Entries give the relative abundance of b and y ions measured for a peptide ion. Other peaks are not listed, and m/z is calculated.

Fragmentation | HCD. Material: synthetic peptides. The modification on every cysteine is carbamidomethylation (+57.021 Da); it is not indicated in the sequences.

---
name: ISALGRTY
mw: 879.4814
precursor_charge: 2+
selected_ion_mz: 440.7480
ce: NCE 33
m_z: [182.081, 201.123, 272.160, 283.129, 305.171, 439.230, 496.251, 609.336, 680.373, 767.405]
height: [4.0, 15.0, 4.0, 3.0, 2.0, 2.0, 37.0, 30.0, 65.0, 100.0]
annotation: ["y1", "b2", "b3", "y2", "y5^2", "y3", "y4", "y5", "y6", "y7"]

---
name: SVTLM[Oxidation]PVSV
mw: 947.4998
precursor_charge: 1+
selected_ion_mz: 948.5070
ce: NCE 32
m_z: [187.108, 205.118, 288.155, 304.187, 401.239, 548.275, 645.328, 744.396]
height: [8.0, 8.0, 27.0, 3.0, 100.0, 36.0, 3.0, 2.0]
annotation: ["b2", "y2", "b3", "y3", "y4", "y5", "b6", "b7"]

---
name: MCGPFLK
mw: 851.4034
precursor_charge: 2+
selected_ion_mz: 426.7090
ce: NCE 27
m_z: [147.113, 260.197, 292.078, 349.100, 361.189, 407.265, 504.318, 561.340, 593.221, 706.305, 721.370]
height: [20.0, 12.0, 22.0, 3.0, 13.0, 3.0, 9.0, 95.0, 1.0, 2.0, 100.0]
annotation: ["y1", "y2", "b2", "b3", "y6^2", "y3", "y4", "y5", "b5", "b6", "y6"]

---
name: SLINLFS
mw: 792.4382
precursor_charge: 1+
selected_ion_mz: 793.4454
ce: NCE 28
m_z: [106.050, 201.123, 253.118, 314.207, 428.250, 480.245, 541.334, 688.403]
height: [4.0, 21.0, 13.0, 12.0, 55.0, 15.0, 100.0, 33.0]
annotation: ["y1", "b2", "y2", "b3", "b4", "y4", "b5", "b6"]

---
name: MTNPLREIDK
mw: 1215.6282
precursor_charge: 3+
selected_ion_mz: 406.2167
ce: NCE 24
m_z: [147.113, 233.095, 262.140, 375.224, 435.756, 478.255, 492.777, 504.266, 543.301, 773.452, 870.504]
height: [6.0, 8.0, 3.0, 2.0, 36.0, 2.0, 51.0, 1.0, 100.0, 1.0, 12.0]
annotation: ["y1", "b2", "y2", "y3", "y7^2", "b8^2", "y8^2", "y4", "y9^2", "y6", "y7"]

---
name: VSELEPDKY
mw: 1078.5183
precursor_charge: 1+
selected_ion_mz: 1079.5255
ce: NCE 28
m_z: [310.176, 316.150, 425.203, 429.234, 522.256, 558.277, 651.298, 655.330, 764.383, 770.357, 893.425, 898.452, 980.457]
height: [12.0, 6.0, 4.0, 6.0, 100.0, 8.0, 8.0, 1.0, 8.0, 2.0, 4.0, 3.0, 3.0]
annotation: ["y2", "b3", "y3", "b4", "y4", "b5", "y5", "b6", "y6", "b7", "y7", "b8", "y8"]

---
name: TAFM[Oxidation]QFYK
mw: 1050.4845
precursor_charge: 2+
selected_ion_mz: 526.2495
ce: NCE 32
m_z: [147.113, 173.092, 310.176, 320.160, 366.673, 440.207, 457.245, 467.196, 475.726, 585.303, 595.254, 732.339, 742.323, 879.407, 950.444]
height: [32.0, 83.0, 30.0, 9.0, 3.0, 55.0, 23.0, 4.0, 7.0, 31.0, 3.0, 58.0, 3.0, 100.0, 17.0]
annotation: ["y1", "b2", "y2", "b3", "y5^2", "y6^2", "y3", "b4", "y7^2", "y4", "b5", "y5", "b6", "y6", "y7"]

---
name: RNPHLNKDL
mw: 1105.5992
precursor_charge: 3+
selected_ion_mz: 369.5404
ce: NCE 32
m_z: [132.102, 247.129, 253.135, 271.151, 309.677, 366.699, 368.204, 370.208, 375.224, 430.746, 489.267, 505.263, 602.351, 618.347, 732.390]
height: [24.0, 8.0, 59.0, 56.0, 18.0, 29.0, 39.0, 33.0, 14.0, 8.0, 13.0, 100.0, 4.0, 25.0, 19.0]
annotation: ["y1", "y2", "b4^2", "b2", "b5^2", "b6^2", "b3", "y6^2", "y3", "b7^2", "y4", "b4", "y5", "b5", "b6"]

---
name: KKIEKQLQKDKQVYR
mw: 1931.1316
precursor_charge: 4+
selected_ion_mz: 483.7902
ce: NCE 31
m_z: [129.102, 175.119, 257.197, 283.158, 314.213, 338.182, 347.206, 370.281, 378.242, 393.228, 404.719, 434.784, 435.914, 437.251, 456.617, 468.767, 478.612, 499.324, 521.626, 532.796, 559.321, 562.861, 565.309, 589.338, 602.019, 620.375, 627.419, 653.367, 684.422, 693.404, 717.415, 781.936, 808.431, 838.478, 936.526]
height: [91.5, 20.3, 5.1, 3.4, 6.8, 23.7, 11.9, 5.1, 8.5, 3.4, 5.1, 8.5, 5.1, 35.6, 6.8, 16.9, 15.3, 15.3, 10.2, 18.6, 69.5, 3.4, 27.1, 54.2, 100.0, 16.9, 6.8, 16.9, 8.5, 6.8, 13.6, 15.3, 8.5, 6.8, 3.4]
annotation: ["b2^2", "y1", "b2", "y4^2", "b5^2", "y2", "y5^2", "b3", "b6^2", "y9^3", "y6^2", "b7^2", "y10^3", "y3", "b11^3", "y7^2", "y11^3", "b4", "y12^3", "y8^2", "y13^3", "b9^2", "y4", "y9^2", "y14^3", "b10^2", "b5", "y10^2", "b11^2", "y5", "y11^2", "y12^2", "y6", "y13^2", "y7"]

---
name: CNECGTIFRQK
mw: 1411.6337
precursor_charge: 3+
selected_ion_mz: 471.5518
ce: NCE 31
m_z: [147.113, 275.081, 275.171, 289.674, 346.216, 396.740, 404.123, 425.251, 431.272, 505.266, 564.154, 569.787, 578.341, 621.176, 626.809, 691.425, 722.223, 792.473, 849.494, 1009.525]
height: [13.0, 19.0, 4.0, 15.0, 18.0, 12.0, 23.0, 50.0, 22.0, 51.0, 4.0, 42.0, 100.0, 5.0, 41.0, 41.0, 5.0, 12.0, 24.0, 7.0]
annotation: ["y1", "b2", "y2", "y4^2", "y5^2", "y6^2", "b3", "y7^2", "y3", "y8^2", "b4", "y9^2", "y4", "b5", "y10^2", "y5", "b6", "y6", "y7", "y8"]

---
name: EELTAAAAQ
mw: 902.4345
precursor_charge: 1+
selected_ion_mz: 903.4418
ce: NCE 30
m_z: [147.076, 218.114, 259.092, 360.188, 372.177, 544.261, 615.298, 686.336, 757.373]
height: [100.0, 61.0, 74.4, 31.7, 61.0, 48.8, 95.1, 54.9, 48.8]
annotation: ["y1", "y2", "b2", "y4", "b3", "b5", "b6", "b7", "b8"]